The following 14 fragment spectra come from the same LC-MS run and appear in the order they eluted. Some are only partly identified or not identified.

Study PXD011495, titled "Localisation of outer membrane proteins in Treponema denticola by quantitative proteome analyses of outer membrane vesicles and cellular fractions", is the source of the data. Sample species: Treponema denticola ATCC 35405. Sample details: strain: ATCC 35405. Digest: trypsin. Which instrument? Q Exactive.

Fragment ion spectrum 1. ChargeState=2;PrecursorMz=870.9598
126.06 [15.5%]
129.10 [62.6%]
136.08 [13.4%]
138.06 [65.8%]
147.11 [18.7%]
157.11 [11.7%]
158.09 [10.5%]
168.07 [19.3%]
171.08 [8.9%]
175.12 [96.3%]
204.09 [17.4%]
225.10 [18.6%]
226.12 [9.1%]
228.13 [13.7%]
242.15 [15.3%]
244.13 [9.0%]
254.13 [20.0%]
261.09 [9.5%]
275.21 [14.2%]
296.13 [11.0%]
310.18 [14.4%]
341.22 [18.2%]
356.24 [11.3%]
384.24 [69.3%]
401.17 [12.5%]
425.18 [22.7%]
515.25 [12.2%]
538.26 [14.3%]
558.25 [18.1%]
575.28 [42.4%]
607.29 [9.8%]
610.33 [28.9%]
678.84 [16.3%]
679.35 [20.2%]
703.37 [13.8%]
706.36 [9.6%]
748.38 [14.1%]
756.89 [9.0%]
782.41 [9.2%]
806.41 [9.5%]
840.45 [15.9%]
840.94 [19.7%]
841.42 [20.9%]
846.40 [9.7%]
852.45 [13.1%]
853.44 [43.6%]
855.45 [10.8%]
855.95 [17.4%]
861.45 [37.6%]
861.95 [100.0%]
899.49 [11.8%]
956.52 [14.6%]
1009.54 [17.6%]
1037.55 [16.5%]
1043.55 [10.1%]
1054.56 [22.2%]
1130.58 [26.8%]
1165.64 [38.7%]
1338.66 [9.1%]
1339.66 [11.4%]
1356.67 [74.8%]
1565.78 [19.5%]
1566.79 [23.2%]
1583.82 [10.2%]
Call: INRPESSGPVKPSSER with an M+1 precursor (prob. 0.99)
Ion assignments: y1-H2O (157.11), y1-NH3 (158.09), y1 (175.12), b2 (228.13), a3 (356.24), b3 (384.24), int(PESS) (401.17), y5-NH3 (558.25), y5 (575.28), b5 (610.33), y13++ (678.84), b6-H2O (679.35), y6 (703.37), y14-NH3++ (748.38), y14++ (756.89), b8 (841.42), parent-H2O++ (861.45), parent-NH3++ (861.95), y8 (899.49), y9 (956.52), a10 (1009.54), b10 (1037.55), y10 (1043.55), y11 (1130.58), b11 (1165.64), y13-H2O (1338.66), y13-NH3 (1339.66), y13 (1356.67), b15 (1565.78), b15 M+1 (1566.79)

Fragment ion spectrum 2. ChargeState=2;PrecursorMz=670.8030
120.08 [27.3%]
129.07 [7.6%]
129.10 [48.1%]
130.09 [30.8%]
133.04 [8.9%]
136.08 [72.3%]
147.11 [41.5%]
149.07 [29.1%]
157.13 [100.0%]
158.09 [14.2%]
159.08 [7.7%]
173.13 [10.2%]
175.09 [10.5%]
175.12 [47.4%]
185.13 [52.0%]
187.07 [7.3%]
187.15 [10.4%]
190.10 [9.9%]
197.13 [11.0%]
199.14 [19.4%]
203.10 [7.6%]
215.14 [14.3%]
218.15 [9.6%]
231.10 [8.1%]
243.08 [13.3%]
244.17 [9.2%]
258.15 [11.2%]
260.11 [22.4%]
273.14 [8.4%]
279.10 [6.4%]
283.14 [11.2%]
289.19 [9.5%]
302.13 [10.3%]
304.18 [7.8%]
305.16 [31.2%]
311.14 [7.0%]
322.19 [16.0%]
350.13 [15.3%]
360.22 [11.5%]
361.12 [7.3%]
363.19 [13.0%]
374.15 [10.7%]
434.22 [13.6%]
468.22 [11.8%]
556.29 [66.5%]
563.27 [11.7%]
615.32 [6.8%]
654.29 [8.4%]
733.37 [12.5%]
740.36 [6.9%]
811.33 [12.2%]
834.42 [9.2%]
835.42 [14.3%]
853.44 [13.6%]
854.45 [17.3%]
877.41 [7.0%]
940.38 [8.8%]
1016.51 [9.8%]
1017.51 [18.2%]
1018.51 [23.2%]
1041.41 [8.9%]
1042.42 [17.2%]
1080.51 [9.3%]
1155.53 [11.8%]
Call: MQNMTGIEASEK with an M+2 precursor (prob. 0.80); alternatively MQN(deam)MTGIEASEK with an M+1 precursor (prob. 0.10)
Ion assignments (top candidate): y1-H2O (129.10), y1-NH3 (130.09), y1 (147.11), b2-NH3 (243.08), y2-H2O (258.15), b2 (260.11), y3 (363.19), b3 (374.15), y4 (434.22), y5 (563.27), y7 (733.37), y8 (834.42), y8 M+1 (835.42)

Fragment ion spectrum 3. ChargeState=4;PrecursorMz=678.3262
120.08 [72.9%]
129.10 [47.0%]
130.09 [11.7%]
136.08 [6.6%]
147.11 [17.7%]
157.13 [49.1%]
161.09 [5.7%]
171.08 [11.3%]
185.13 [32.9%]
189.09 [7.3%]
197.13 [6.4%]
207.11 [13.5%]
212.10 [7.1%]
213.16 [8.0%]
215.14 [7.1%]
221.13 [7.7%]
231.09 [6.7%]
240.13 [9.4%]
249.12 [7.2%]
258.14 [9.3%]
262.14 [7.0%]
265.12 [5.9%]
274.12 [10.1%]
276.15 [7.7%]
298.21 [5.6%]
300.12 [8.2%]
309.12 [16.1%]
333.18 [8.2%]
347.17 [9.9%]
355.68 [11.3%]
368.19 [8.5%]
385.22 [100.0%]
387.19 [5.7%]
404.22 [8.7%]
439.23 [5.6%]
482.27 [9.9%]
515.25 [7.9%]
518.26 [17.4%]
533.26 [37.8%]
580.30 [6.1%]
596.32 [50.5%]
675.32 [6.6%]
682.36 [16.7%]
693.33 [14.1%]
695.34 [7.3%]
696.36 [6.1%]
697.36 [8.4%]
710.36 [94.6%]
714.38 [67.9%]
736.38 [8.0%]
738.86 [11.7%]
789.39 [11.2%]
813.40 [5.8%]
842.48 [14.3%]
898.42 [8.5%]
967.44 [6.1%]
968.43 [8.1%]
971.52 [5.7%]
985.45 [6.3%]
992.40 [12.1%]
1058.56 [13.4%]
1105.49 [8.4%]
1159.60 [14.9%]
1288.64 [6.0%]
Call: RIDPNNMGSFTSTETSEKPVNQEK with an M+1 precursor (prob. 0.99)
Ion assignments: Imm-F (120.08), y1-H2O (129.10), y1-NH3 (130.09), y1 (147.11), int(TS-CO) (161.09), int(TS-H2O) (171.08), int(TS) (189.09), int(PV) (197.13), int(PN) (212.10), int(FT-CO) (221.13), int(FT) (249.12), y2-H2O (258.14), y2 (276.15), b6-NH3++ (347.17), b6++ (355.68), b3-NH3 (368.19), b3 (385.22), y3-NH3 (387.19), y3 (404.22), int(PVNQ) (439.23), b4 (482.27), y4 (518.26), y10++ (580.30), b5 (596.32), a6 (682.36), b6-NH3 (693.33), y12++ (695.34), y6-H2O (696.36), y6-NH3 (697.36), b6 (710.36), y6 (714.38), y13++ (738.86), y14++ (789.39), y7 (842.48), b8 (898.42), b9-H2O (967.44), b9-NH3 (968.43), y8 (971.52), b9 (985.45), y9 (1058.56), y10 (1159.60), y11 (1288.64)

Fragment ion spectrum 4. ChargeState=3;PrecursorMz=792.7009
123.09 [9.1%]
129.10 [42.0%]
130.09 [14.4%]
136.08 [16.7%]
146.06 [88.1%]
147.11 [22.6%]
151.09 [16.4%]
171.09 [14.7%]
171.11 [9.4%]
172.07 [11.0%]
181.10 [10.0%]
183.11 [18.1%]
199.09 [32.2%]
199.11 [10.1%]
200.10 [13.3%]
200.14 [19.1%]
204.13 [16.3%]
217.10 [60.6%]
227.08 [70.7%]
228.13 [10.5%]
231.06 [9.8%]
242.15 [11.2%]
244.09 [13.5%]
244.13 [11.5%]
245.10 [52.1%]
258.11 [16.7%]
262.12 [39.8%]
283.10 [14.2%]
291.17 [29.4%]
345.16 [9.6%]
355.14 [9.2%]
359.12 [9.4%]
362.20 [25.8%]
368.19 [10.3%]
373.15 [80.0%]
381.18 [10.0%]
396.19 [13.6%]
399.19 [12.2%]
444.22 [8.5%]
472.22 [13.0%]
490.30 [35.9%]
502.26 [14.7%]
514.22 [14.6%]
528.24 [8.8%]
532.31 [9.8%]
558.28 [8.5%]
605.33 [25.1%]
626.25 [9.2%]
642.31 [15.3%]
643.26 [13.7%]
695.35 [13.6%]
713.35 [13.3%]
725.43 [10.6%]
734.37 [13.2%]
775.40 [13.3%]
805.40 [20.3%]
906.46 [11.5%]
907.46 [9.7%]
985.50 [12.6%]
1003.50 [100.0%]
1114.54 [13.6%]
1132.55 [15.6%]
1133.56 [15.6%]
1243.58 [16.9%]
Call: unassigned

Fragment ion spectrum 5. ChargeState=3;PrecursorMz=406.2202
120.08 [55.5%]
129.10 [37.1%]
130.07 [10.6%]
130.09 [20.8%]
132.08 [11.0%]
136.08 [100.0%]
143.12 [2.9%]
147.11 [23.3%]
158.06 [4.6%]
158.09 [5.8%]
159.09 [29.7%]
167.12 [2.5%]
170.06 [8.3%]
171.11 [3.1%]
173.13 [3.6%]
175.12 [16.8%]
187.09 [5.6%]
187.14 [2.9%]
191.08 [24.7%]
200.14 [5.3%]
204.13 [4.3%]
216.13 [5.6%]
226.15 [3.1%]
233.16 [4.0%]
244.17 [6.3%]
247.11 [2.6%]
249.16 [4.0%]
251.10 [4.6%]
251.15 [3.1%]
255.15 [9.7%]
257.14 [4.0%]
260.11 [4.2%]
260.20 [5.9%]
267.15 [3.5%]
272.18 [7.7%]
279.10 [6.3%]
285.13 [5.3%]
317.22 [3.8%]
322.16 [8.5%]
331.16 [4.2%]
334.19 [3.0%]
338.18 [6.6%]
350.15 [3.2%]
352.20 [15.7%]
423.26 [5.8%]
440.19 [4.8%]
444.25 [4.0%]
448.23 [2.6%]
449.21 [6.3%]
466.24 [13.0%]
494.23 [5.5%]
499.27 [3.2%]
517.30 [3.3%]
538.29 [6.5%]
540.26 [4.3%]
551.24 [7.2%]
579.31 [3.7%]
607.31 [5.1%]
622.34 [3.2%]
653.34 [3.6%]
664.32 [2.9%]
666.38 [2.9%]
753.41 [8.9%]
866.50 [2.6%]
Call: YWLSKDYIK with an M+1 precursor (prob. 0.99)
Ion assignments: y1-H2O (129.10), y1-NH3 (130.09), Imm-Y (136.08), y1 (147.11), Imm-W (159.09), y2 (260.20), a2 (322.16), int(SKD) (331.16), b2 (350.15), y3 (423.26), int(LSKD) (444.25), int(SKDY) (494.23), y4 (538.29), y5 (666.38), y6 (753.41), y7 (866.50)

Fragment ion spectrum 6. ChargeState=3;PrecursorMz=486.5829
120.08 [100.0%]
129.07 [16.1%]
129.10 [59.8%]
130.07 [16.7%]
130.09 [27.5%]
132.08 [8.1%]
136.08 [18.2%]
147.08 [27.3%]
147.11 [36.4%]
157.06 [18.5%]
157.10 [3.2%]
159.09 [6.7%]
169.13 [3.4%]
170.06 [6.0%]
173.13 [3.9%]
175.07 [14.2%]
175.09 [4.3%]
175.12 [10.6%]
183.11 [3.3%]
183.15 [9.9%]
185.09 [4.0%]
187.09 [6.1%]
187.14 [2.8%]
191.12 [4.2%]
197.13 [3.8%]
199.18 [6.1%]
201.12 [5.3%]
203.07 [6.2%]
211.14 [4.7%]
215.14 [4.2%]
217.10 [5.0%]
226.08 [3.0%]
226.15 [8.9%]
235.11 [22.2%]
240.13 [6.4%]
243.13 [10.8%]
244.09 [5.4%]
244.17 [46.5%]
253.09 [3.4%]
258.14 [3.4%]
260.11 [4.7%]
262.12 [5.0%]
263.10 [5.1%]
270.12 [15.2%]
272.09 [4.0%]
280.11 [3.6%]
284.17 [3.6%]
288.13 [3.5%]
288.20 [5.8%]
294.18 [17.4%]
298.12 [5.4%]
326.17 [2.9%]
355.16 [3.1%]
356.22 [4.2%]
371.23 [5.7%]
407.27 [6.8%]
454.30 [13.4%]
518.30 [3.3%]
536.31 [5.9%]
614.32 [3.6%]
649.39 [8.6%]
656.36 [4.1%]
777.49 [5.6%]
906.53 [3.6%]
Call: SSDFNEKLELFK with an M+1 precursor (prob. 0.99)
Ion assignments: Imm-F (120.08), y1-H2O (129.10), y1-NH3 (130.09), a2 (147.08), y1 (147.11), b2-H2O (157.06), b2 (175.07), b3-H2O (272.09), y2 (294.18), int(LEL) (356.22), y3 (407.27), y4-H2O (518.30), y4 (536.31), y5 (649.39), y6 (777.49), y7 (906.53)

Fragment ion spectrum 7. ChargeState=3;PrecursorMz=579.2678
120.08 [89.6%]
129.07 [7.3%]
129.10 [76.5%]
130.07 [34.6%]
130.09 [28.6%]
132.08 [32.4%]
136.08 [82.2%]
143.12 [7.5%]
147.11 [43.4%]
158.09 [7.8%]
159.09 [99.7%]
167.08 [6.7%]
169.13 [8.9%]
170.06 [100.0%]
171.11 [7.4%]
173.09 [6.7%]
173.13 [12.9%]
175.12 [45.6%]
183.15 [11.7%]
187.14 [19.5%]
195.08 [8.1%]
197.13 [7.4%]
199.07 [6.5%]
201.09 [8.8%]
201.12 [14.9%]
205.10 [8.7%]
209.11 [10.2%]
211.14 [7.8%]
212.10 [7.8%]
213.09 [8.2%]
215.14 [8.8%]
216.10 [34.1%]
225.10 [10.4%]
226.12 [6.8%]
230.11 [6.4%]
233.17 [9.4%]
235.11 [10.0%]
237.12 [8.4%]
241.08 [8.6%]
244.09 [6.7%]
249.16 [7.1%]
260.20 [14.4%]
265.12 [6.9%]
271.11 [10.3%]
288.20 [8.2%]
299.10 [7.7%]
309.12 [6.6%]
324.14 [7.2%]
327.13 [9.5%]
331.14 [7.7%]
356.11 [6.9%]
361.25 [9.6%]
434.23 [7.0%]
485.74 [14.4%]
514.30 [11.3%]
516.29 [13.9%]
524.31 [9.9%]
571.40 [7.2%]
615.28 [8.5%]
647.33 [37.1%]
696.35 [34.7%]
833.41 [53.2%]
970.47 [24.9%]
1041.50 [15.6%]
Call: WENTYAHWMNNIR with an M+1 precursor (prob. 0.99)
Ion assignments: Imm-Y (136.08), y1-NH3 (158.09), Imm-W (159.09), y1 (175.12), y2 (288.20), y7++ (485.74), y4 (516.29), y5 (647.33), y6 (833.41), y7 (970.47), y8 (1041.50)

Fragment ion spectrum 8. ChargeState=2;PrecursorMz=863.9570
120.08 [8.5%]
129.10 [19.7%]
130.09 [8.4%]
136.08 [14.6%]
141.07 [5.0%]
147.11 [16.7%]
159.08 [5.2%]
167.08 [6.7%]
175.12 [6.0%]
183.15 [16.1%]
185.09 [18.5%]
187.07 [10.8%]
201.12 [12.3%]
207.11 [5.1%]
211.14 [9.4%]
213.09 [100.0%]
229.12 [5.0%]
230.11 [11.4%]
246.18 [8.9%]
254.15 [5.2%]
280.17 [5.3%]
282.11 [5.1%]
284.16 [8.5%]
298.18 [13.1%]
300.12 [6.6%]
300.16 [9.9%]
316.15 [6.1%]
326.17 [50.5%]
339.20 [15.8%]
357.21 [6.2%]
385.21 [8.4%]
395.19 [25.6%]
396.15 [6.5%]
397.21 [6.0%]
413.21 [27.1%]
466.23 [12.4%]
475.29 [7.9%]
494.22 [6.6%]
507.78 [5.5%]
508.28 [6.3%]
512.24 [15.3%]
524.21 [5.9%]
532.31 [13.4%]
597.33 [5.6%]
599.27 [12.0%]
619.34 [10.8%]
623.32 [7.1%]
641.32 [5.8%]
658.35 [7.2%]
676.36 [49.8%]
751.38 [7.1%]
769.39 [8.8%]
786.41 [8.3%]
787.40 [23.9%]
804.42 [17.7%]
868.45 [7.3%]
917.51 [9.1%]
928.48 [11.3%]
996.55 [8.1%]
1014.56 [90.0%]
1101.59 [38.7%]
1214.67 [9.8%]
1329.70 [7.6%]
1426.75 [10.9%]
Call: ADLPDLSPIQGSGTQVK with an M+1 precursor (prob. 0.99)
Ion assignments: y1-H2O (129.10), y1-NH3 (130.09), y1 (147.11), a2 (159.08), int(SP-H2O) (167.08), int(LP-CO) (183.15), int(SP) (185.09), b2 (187.07), int(LS) (201.12), int(LP) (211.14), int(PD) (213.09), int(DL) (229.12), int(TQ) (230.11), y2 (246.18), int(LSP-H2O) (280.17), int(LSP) (298.18), b3 (300.16), int(DLS) (316.15), int(DLP) (326.17), int(PIQ) (339.20), y3-NH3 (357.21), b4 (397.21), int(PDLS) (413.21), y4 (475.29), b5-H2O (494.22), y10++ (507.78), y10++ M+1 (508.28), b5 (512.24), y5 (532.31), y6 (619.34), y7-H2O (658.35), y7 (676.36), y8-H2O (786.41), y8-NH3 (787.40), y8 (804.42), y9 (917.51), y10-H2O (996.55), y10 (1014.56), y11 (1101.59), y12 (1214.67), y13 (1329.70), y14 (1426.75)

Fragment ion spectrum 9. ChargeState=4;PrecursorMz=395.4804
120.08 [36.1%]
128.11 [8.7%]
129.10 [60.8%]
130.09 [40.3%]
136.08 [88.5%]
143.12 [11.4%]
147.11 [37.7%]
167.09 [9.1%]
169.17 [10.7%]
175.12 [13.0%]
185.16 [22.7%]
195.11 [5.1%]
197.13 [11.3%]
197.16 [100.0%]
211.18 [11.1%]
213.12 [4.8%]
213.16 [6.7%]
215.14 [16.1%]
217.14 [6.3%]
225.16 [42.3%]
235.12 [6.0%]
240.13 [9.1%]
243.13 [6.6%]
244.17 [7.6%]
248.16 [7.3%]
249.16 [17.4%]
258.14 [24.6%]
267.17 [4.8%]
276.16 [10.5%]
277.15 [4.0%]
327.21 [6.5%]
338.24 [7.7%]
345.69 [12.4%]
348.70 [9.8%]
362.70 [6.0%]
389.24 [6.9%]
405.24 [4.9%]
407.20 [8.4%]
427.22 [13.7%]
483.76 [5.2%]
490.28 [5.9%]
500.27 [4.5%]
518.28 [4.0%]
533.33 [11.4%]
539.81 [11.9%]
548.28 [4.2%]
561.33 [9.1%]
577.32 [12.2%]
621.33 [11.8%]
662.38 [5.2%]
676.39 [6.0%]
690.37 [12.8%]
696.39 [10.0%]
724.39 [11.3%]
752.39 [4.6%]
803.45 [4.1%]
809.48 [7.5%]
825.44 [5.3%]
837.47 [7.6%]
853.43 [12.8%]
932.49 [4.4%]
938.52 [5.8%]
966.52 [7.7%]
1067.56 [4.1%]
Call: (+26)-VVLYGIRPHELEK (prob. 0.85)
Ion assignments: y1-H2O (129.10), y1-NH3 (130.09), Imm-Y (136.08), y1 (147.11), int(VL-CO) (185.16), a2 (197.16), int(VL) (213.16), int(EL-CO) (215.14), b2 (225.16), int(PH) (235.12), int(EL) (243.13), int(LY-CO) (249.16), y2-H2O (258.14), y2 (276.16), int(LY) (277.15), int(GIR) (327.21), b3 (338.24), y3 (389.24), int(YGIR) (490.28), y4-H2O (500.27), y4 (518.28), y9++ (539.81), y10++ (621.33), y6 (752.39)

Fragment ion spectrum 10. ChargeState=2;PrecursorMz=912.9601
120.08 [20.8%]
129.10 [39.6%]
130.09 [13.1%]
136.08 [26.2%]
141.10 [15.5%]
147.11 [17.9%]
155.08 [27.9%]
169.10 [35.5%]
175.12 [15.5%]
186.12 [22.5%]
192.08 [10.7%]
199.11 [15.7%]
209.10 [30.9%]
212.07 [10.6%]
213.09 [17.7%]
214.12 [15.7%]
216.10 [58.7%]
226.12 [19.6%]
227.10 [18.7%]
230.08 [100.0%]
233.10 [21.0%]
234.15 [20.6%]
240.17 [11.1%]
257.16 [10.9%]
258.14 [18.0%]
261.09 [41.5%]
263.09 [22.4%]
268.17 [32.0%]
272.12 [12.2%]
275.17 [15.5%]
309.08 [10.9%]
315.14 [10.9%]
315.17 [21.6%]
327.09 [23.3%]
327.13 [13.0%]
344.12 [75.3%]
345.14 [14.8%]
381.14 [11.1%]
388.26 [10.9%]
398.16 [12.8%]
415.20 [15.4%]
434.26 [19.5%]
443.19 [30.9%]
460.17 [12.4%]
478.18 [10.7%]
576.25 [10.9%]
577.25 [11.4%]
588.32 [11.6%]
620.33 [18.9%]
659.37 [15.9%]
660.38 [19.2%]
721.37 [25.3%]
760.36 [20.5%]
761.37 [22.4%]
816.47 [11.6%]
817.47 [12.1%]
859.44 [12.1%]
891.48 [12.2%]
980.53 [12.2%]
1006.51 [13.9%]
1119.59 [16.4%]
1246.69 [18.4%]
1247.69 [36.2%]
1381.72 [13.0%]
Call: DNNVYVIDAVTGETVSK with an M+1 precursor (prob. 0.99)
Ion assignments: y1-H2O (129.10), y1-NH3 (130.09), Imm-Y (136.08), y1 (147.11), b2-H2O (212.07), b2 (230.08), y2 (234.15), int(VTG) (258.14), b3-NH3 (327.09), b3 (344.12), a4 (415.20), y4 (434.26), b4 (443.19), y6 (620.33), y7 (721.37), y9 (891.48), y10 (1006.51), y11 (1119.59), y13 (1381.72)

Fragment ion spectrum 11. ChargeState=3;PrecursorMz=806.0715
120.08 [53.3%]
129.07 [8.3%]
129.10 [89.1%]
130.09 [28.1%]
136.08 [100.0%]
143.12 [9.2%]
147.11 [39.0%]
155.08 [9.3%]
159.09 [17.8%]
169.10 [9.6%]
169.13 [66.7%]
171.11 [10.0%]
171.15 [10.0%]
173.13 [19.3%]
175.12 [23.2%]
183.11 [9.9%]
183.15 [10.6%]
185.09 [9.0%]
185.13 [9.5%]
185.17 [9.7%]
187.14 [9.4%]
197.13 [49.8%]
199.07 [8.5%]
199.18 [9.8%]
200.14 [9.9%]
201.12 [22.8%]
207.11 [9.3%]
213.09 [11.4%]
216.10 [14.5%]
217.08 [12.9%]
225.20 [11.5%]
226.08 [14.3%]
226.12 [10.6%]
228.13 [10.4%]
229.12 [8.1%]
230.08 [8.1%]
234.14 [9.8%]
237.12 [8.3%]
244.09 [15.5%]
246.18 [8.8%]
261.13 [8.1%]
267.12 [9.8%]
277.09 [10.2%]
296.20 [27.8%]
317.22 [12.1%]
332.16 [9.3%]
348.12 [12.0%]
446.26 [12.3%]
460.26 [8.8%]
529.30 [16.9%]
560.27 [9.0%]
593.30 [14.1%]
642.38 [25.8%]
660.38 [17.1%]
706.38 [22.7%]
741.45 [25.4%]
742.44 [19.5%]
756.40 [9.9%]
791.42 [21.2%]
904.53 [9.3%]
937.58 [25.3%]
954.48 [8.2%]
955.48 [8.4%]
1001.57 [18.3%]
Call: KSLMTVMYTDNEPVVIM(ox)EAVK with an M+2 precursor (prob. 0.75); alternatively KSLMTVMYTDN(deam)EPVVIM(ox)EAVK with an M+1 precursor (prob. 0.25)
Ion assignments (top candidate): y1-H2O (129.10), y1-NH3 (130.09), Imm-Y (136.08), y1 (147.11), y2 (246.18), int(PVV) (296.20), y3 (317.22), int(SLM) (332.16), int(M(ox)EA) (348.12), y4 (446.26), b4 (460.26), y5-CH4SO (529.30), y5 (593.30), b6 (660.38), y6 (706.38), y7-CH4SO (741.45), b7 (791.42), y8 (904.53), y9-CH4SO (937.58), b8 (954.48), b8 M+1 (955.48), y9 (1001.57)

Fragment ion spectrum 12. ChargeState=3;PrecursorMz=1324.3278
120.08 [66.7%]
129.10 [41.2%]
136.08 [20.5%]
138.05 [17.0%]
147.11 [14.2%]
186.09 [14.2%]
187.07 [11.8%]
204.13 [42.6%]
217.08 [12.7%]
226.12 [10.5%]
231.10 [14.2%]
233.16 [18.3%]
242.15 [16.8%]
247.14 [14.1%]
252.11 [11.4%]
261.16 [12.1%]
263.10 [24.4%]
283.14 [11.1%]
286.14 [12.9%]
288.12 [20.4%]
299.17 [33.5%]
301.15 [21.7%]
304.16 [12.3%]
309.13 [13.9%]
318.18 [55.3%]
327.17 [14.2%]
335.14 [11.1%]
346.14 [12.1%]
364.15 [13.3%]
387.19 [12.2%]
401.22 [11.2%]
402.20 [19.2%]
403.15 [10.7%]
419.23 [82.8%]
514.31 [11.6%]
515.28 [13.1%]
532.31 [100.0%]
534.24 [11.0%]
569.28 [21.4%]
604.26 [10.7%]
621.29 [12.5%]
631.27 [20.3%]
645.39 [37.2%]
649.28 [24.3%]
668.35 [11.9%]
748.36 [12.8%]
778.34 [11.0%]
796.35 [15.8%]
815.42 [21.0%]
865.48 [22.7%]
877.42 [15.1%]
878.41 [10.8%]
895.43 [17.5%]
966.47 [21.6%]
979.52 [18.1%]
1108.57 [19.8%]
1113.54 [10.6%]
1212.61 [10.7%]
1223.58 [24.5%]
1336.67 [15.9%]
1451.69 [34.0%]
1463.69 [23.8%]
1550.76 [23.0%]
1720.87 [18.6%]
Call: FDTEGVFVFIGHNPQTAFIQGLVDLDENGYILTNGK with an M+2 precursor (prob. 0.85); alternatively FDTEGVFVFIGHNPQ(deam)TAFIQGLVDLDENGYILTNGK with an M+1 precursor (prob. 0.05); alternatively FDTEGVFVFIGHNPQTAFIQ(deam)GLVDLDENGYILTNGK with an M+1 precursor (prob. 0.05)
Ion assignments (top candidate): Imm-F (120.08), y1-H2O (129.10), Imm-Y (136.08), y1 (147.11), int(QG) (186.09), int(EG) (187.07), y2 (204.13), int(DT) (217.08), int(PQ) (226.12), int(TE) (231.10), int(FI-CO) (233.16), int(IQ) (242.15), int(VF) (247.14), int(HN) (252.11), int(FI) (261.16), b2 (263.10), int(EGV) (286.14), int(TEG) (288.12), int(IQG) (299.17), y3-NH3 (301.15), int(GVF) (304.16), y3 (318.18), int(PQT) (327.17), int(NGY) (335.14), b3-H2O (346.14), b3 (364.15), int(TEGV) (387.19), y4-H2O (401.22), y4-NH3 (402.20), y4 (419.23), y5-H2O (514.31), y5-NH3 (515.28), y5 (532.31), a6 (621.29), b6-H2O (631.27), y6 (645.39), b6 (649.28), b7-H2O (778.34), b7 (796.35), y8 (865.48), b8-H2O (877.42), b8 (895.43), y9 (979.52), y10 (1108.57), y11 (1223.58), y12 (1336.67), y13 (1451.69), b13 (1463.69), y14 (1550.76), y16 (1720.87)

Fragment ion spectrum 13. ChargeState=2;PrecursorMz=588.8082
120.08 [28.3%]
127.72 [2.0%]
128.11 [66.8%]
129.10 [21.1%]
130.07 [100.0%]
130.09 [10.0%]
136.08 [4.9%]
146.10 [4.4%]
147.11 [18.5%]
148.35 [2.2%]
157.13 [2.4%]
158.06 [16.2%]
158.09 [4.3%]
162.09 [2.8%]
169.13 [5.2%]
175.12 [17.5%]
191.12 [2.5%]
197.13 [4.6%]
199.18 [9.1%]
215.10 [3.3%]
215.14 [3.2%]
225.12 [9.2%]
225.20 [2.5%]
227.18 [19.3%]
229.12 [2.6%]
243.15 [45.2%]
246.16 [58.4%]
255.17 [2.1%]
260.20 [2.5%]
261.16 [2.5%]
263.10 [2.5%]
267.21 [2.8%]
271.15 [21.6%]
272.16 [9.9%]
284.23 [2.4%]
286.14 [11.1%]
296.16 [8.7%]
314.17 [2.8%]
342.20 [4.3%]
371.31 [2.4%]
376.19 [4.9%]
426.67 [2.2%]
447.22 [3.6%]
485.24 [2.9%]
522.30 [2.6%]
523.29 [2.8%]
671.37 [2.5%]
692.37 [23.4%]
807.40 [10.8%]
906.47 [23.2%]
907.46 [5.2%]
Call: (+26)-MIVDAFLDAR (prob. 0.90)
Ion assignments: Imm-F (120.08), a1 (130.07), b1 (158.06), y1-NH3 (158.09), y1 (175.12), int(VD) (215.10), int(LD) (229.12), a2 (243.15), y2 (246.16), int(FL) (261.16), b2 (271.15), int(VDA) (286.14), int(FLD) (376.19), int(DAFL) (447.22), b4 (485.24), y6 (692.37), y7 (807.40), y8 (906.47)

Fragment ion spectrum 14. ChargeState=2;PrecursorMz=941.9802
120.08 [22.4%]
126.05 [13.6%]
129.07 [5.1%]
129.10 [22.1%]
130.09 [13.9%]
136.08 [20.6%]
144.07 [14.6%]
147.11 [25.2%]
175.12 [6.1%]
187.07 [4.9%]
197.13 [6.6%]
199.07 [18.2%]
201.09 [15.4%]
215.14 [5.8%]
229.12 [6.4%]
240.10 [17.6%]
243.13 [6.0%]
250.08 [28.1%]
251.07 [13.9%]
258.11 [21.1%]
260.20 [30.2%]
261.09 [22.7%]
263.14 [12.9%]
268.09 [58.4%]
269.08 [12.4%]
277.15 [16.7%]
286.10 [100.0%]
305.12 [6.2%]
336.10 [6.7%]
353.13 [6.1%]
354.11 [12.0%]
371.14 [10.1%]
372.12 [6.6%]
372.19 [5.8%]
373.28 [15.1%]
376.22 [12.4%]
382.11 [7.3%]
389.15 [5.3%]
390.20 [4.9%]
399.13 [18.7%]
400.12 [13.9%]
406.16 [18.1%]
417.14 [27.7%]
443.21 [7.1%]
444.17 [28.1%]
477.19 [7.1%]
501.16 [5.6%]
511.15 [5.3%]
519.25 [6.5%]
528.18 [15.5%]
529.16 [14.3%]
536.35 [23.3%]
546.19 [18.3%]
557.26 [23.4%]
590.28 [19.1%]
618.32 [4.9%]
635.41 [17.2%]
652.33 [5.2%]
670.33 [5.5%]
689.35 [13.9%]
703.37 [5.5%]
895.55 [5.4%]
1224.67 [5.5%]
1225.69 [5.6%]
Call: (ac)-ENMELAEEFIVYLLK (prob. 0.70)
Ion assignments: Imm-F (120.08), y1-H2O (129.10), y1-NH3 (130.09), Imm-Y (136.08), a1 (144.07), y1 (147.11), int(AE) (201.09), int(EL-CO) (215.14), int(EL) (243.13), a2 (258.11), y2 (260.20), int(ME) (261.09), int(VY) (263.14), b2-H2O (268.09), b2-NH3 (269.08), int(YL) (277.15), b2 (286.10), int(EFI-H2O) (372.19), y3 (373.28), int(IVY) (376.22), a3 (389.15), int(EFI) (390.20), b3-H2O (399.13), b3-NH3 (400.12), int(EEF) (406.16), b3 (417.14), int(ELAE) (443.21), int(AEEF) (477.19), b4-H2O (528.18), b4-NH3 (529.16), y4 (536.35), b4 (546.19), y5 (635.41), y7 (895.55), y10 (1224.67)